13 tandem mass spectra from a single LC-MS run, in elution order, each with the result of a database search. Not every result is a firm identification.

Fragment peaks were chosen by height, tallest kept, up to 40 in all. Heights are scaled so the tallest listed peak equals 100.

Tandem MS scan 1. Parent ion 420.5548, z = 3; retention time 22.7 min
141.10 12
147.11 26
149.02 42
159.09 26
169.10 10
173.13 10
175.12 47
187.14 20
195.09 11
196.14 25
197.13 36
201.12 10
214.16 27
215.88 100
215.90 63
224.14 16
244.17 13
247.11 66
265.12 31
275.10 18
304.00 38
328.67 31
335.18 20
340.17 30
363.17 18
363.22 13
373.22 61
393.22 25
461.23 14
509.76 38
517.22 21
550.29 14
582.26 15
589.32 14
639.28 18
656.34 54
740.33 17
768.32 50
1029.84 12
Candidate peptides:
1) QLPAGHPADPTR [probable]
Calculated mass: 1258.6418 Da | Species: Bos taurus
Assignments:
175.12  y1 +R
373.22  y3 +PT
656.34  y6 +PAD
328.67  y6(2+)
461.23  y9(2+) +AGH
509.76  y10(2+) +P
340.17  y10(3+)
224.14  b2-18
214.16  a2

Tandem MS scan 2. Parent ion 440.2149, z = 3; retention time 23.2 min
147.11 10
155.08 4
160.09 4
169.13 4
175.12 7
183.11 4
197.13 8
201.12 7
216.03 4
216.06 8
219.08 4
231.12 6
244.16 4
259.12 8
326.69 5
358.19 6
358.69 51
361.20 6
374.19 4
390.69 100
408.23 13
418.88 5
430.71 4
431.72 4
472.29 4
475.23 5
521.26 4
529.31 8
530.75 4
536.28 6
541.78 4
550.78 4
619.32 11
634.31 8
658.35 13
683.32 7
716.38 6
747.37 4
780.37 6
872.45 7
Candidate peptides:
1) AM(+15.99)EVDVEERPK [probable]
Calculated mass: 1317.6235 Da | Species: Bos taurus
Assignments:
147.11  y1 +K
244.16  y2 +P
529.31  y4 +ER
658.35  y5 +E
872.45  y7 +DV
550.78  y9(2+) +EV
219.08  b2 +AM(+15.99)
541.78  y9-18(2+)
155.08  b2-64
418.88  prec-64(3+)

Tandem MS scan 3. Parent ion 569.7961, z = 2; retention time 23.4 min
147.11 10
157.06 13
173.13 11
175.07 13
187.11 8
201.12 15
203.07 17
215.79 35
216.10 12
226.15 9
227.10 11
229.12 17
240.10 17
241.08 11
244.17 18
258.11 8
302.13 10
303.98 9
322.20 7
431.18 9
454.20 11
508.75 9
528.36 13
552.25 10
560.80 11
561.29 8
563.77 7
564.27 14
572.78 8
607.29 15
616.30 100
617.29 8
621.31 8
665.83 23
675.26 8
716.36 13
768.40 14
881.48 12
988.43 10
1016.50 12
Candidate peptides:
1) EQLDLQHQK [probable]
Calculated mass: 1137.5778 Da | Species: Bos taurus
Assignments:
147.11  y1 +K
768.40  y6
881.48  y7 +L
258.11  b2 +EQ
240.10  b2-18
241.08  b2-17
560.80  prec-18(2+)
561.29  prec-17(2+)

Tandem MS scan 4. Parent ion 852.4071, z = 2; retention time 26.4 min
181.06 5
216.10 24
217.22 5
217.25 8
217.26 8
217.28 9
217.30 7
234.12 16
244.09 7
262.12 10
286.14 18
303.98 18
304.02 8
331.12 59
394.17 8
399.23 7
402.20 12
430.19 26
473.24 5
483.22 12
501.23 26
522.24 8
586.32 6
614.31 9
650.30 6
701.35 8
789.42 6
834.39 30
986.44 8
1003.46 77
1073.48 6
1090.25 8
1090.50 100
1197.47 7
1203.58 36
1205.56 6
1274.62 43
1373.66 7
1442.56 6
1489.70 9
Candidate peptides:
1) SQDVAISPQQQQC(+57.02)SK [confident]
Calculated mass: 1702.7944 Da | Species: Bos taurus
Assignments:
394.17  y3 +C(+57.02)SK
522.24  y4 +Q
650.30  y5 +Q
1003.46  y8 +PQQ
1090.50  y9 +S
1203.58  y10 +I
1274.62  y11 +A
216.10  b2 +SQ
331.12  b3 +D
430.19  b4 +V
501.23  b5 +A
614.31  b6 +I
701.35  b7 +S
986.44  y8-17
483.22  b5-18
244.09  int QD
286.14  int DVA
399.23  int DVAI

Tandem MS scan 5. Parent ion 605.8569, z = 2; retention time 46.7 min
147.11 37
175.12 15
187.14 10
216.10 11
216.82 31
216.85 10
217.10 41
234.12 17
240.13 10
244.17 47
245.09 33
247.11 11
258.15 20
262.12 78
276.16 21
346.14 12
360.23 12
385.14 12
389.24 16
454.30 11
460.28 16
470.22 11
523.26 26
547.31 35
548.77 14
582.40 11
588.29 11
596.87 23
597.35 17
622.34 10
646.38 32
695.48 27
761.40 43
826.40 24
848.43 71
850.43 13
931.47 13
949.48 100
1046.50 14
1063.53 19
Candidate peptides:
1) ETDGILKPLPK [confident]
Calculated mass: 1209.6969 Da
Assignments:
147.11  y1 +K
244.17  y2 +P
454.30  y4 +PL
582.40  y5 +K
695.48  y6 +L
385.14  b4-18

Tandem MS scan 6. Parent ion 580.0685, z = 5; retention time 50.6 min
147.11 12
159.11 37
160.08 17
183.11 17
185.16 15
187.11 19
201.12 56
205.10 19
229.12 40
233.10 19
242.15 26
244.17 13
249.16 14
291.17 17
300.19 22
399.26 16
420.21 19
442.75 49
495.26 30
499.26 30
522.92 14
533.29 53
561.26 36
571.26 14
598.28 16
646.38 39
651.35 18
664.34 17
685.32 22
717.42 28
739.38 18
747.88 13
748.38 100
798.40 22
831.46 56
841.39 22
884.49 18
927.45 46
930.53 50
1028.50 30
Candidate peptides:
1) SVIVVEDDNDEDGDDLLHHHHVSGSR [possible]
Assignments:
522.92  y14(3+)
841.39  y15(2+) +D
561.26  y15(3+)
187.11  b2 +SV
300.19  b3 +I
399.26  b4 +V
159.11  a2
Likely co-fragmented peptide: EVVNAIIESGK (2+, m/z 579.82): y1 147.11, b2 229.12, y3 291.17, y4 420.21, y5 533.29, y6 646.38, y7 717.42, y8 831.46, y9 930.53

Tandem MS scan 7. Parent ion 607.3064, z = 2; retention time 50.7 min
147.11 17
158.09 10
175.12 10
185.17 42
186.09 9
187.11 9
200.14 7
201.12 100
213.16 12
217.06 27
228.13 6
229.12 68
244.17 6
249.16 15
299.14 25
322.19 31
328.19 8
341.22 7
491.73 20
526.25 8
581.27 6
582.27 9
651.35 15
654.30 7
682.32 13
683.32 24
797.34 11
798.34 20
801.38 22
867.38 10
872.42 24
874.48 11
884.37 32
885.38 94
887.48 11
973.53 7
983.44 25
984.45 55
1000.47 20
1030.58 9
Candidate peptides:
1) YYEQDLALAK [possible]
Assignments:
147.11  y1 +K
887.48  y8
200.14  y2-18
201.12  y2-17
299.14  a2
Likely co-fragmented peptide: LVQAFQYTDK (2+, m/z 606.82): b2 213.16, b3 341.22, y4 526.25, y6 801.38, y7 872.42, y8 1000.47

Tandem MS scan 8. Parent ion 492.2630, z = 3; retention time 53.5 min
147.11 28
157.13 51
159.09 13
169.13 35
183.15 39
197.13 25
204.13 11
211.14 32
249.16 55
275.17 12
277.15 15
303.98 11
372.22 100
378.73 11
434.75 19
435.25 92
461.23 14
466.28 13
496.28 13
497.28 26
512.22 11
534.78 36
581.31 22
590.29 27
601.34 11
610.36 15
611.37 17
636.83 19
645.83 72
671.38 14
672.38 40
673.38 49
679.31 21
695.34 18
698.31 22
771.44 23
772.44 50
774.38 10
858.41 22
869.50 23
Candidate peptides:
1) AIEEAERLSESLK [probable]
Calculated mass: 1473.7675 Da | Species: Bos taurus
Assignments:
147.11  y1 +K
581.31  y10(2+)
645.83  y11(2+) +E
636.83  y11-18(2+)
157.13  a2

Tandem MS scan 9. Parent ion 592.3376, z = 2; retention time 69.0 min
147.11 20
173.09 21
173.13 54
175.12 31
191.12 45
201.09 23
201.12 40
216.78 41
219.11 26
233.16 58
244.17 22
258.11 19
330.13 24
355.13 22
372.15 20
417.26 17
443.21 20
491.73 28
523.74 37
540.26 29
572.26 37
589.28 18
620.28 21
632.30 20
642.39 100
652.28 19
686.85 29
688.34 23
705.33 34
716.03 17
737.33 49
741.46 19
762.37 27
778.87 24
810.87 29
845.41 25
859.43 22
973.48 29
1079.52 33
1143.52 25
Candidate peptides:
1) AEELVPALVSR [confident]
Calculated mass: 1182.6608 Da | Species: Bos taurus
Assignments:
175.12  y1 +R
642.39  y6
741.46  y7 +V
201.09  b2 +AE
330.13  b3 +E
443.21  b4 +L
173.09  a2

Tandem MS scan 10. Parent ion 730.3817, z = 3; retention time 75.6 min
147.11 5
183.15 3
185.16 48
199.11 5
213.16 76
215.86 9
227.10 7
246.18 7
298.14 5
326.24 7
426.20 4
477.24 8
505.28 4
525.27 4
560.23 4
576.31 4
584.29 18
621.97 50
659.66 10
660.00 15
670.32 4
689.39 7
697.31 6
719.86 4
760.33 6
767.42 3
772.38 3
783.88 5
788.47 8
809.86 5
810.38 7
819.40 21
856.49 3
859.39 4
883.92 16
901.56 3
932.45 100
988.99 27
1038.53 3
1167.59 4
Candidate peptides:
1) LVLPEAQVGDERDYVC(+57.02)VVK [confident]
Calculated mass: 2188.1198 Da | Species: Bos taurus
Assignments:
147.11  y1 +K
246.18  y2 +V
505.28  y4 +C(+57.02)V
767.42  y6 +YV
1038.53  y8 +RD
1167.59  y9 +E
584.29  y9(2+)
670.32  y11(2+) +GD
719.86  y12(2+) +V
783.88  y13(2+) +Q
819.40  y14(2+) +A
883.92  y15(2+) +E
932.45  y16(2+) +P
621.97  y16(3+)
988.99  y17(2+) +L
659.66  y17(3+)
213.16  b2 +LV
326.24  b3 +L
185.16  a2
199.11  int PE-28
227.10  int PE
298.14  int PEA
426.20  int PEAQ
525.27  int PEAQV
660.00  y17(3+) isotope
Likely co-fragmented peptide: SDIDEIVLVGGSTR (2+, m/z 730.88): y5 477.24, y6 576.31, y7 689.39, y8 788.47

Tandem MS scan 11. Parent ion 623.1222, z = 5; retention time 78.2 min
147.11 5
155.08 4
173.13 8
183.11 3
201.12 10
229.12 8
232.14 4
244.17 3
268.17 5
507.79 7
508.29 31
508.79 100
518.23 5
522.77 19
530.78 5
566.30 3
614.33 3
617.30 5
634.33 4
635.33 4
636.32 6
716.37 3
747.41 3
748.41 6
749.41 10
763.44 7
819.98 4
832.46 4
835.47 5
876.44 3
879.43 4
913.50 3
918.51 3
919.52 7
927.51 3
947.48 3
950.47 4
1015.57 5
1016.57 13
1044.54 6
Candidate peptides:
1) VSGHLLVGHTPVHFTDVDLHAYVVGNDGR [probable]
Calculated mass: 3110.5686 Da | Species: Bos taurus
Assignments:
232.14  y2 +GR
518.23  y5 +GND
617.30  y6 +V
716.37  y7 +V
879.43  y8 +Y
950.47  y9 +A
763.44  b8
947.48  b18-18(2+)

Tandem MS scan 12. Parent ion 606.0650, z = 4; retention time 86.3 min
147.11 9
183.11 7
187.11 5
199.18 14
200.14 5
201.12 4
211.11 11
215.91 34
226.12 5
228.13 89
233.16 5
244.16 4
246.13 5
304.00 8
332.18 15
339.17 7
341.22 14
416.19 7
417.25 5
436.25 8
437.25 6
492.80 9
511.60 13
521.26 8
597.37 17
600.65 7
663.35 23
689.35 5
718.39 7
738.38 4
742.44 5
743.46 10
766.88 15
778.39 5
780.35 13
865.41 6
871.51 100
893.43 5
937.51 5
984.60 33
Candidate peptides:
1) LLGTSADVDIHHLASLDPEVYR [possible]
Assignments:
437.25  y3 +VYR
663.35  y5 +PE
332.18  y5(2+)
778.39  y6 +D
199.18  a2

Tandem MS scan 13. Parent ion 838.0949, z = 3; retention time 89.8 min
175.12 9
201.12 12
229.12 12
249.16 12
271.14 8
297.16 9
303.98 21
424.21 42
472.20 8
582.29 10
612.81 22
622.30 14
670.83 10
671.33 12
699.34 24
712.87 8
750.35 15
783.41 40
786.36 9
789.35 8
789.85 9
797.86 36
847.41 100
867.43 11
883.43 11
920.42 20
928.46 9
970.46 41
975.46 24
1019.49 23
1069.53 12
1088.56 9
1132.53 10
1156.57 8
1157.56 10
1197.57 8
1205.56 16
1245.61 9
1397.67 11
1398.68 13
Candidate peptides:
1) LSPAQLGDIC(+57.02)VGNVLQPGAGATM(+15.99)AR [probable]
Calculated mass: 2511.2574 Da | Species: Bos taurus
Assignments:
175.12  y1 +R
622.30  y6
750.35  y8 +GA
847.41  y9 +P
424.21  y9(2+)
975.46  y10 +Q
1088.56  y11 +L
1156.57  y23(2+)
201.12  b2 +LS
783.41  y9-64
671.33  y14-17(2+)
271.14  int VGN
297.16  int PAQ
582.29  int PAQLGD
Likely co-fragmented peptide: DLDQWVEQLNEC(+57.02)K (2+, m/z 838.88): b2 229.12, b4 472.20, y7 920.42, y8 1019.49, y9 1205.56

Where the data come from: This sample is of Bos taurus origin. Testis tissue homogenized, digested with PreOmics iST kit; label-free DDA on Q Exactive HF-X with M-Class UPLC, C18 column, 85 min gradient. Experimental condition: material: testes parenchyma. Proteins were digested with trypsin. The method of fragmentation was HCD.